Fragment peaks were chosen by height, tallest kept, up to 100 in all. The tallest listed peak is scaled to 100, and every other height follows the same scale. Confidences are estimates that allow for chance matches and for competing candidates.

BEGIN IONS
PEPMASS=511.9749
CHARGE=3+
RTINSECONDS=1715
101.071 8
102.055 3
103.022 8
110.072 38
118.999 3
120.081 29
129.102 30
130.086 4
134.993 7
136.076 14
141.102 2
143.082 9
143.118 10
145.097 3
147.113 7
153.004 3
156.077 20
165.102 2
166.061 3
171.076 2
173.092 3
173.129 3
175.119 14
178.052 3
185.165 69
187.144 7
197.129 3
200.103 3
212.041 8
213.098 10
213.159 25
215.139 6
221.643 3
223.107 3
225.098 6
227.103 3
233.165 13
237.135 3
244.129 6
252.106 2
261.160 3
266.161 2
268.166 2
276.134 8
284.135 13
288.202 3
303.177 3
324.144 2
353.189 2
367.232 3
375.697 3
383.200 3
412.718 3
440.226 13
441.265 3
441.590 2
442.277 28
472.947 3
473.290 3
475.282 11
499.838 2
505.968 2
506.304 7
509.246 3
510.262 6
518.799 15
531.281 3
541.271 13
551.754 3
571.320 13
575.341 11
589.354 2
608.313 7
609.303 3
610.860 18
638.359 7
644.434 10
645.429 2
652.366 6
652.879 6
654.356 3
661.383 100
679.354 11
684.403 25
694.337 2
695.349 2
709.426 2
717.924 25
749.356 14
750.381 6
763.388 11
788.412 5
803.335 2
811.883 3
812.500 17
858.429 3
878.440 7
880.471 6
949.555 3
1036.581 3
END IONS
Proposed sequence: VLTALSHKLEPAVR [almost certain, 99%]
Bonds covered: 11 of 13 | Source protein: SH2 domain-containing protein 3C (SH2D3C, Q8N5H7) | Protein positions: 843-856 | Residues the ladder does not order: P11-V13
Peak assignments:
661.383: y12 2+
185.165: a2
110.072: imm(H)
442.277: y4
213.159: b2
717.924: y13 2+
684.403: y6
610.860: y11 2+
812.500: y7
518.799: y9 2+
175.119: y1
571.320: y5
475.282: y8 2+
575.341: y10 2+
187.144: internal-LT-CO
506.304: precursor-NH3 3+
225.098: internal-SH
215.139: internal-LT
173.092: internal-TA
1036.581: y9
227.103: internal-EP
949.555: y8
102.055: imm(E)
367.232: b4-H2O
145.097: internal-TA-CO
197.129: internal-LT-H2O
221.643: y4 2+
505.968: precursor-H2O 3+
266.161: internal-HK
268.166: internal-PAV

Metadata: The sample comes from Homo sapiens. Sample conditions: strain: HUVEC; material: endothelial cell lysate immunoprecipitate; genotype: p130Cas 15F mutant overexpression; treatment: VEGF; time: 60 min; extract: p130Cas IP; method: nanoLC-MS/MS Q Exactive, label-free DDA. The proteins had been digested by trypsin. Fragmentation = HCD.